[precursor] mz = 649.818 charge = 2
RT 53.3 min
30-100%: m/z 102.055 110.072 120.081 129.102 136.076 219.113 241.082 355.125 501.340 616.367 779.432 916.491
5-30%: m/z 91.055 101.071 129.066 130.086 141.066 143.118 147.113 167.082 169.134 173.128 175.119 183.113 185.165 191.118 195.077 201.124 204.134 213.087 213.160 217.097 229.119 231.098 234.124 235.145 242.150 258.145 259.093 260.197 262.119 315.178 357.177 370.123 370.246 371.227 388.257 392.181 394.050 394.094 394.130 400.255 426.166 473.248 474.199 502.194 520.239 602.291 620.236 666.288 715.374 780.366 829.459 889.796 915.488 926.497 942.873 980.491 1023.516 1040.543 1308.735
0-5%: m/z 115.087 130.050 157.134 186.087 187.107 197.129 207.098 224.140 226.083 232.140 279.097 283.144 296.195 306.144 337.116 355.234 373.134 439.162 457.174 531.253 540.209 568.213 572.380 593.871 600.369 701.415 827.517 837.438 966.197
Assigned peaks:
147.113	y1+
260.197	y2+
388.257	y3+
501.340	y4+
616.367	y5+
779.432	y6+
926.497	y7+
1040.543	y8+
259.093	b2+
373.134	b3+
129.102	y1-H2O+
130.086	y1-NH3+
370.246	y3-H2O+
371.227	y3-NH3+
1023.516	y8-NH3+
241.082	b2-H2O+
355.125	b3-H2O+
502.194	b4-H2O+
102.055	a1+
231.098	a2+
201.124	internal DI-CO
229.119	internal DI
234.124	internal NF-CO
242.150	internal IQ
262.119	internal NF
279.097	internal YD
355.234	internal IQL
357.177	internal DIQ
392.181	internal YDI
426.166	internal FYD
520.239	internal YDIQ
540.209	internal NFYD
101.071	immonium Q
120.081	immonium F
136.076	immonium Y
Rank 1: EENFYDIQLK
Certainty: 99%
Runners-up: none found
Modifications: none
Elemental formula: C59H87N13O20
Monoisotopic mass: 1297.6190 Da
Bond coverage: 8 of 9
Observed mass: 1297.621 Da

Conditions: Taxonomy: Schistosoma mansoni. Conditions of this sample: material: esophageal fragment; time: adult, 45 days after mouse infection. Protease for the digest: trypsin.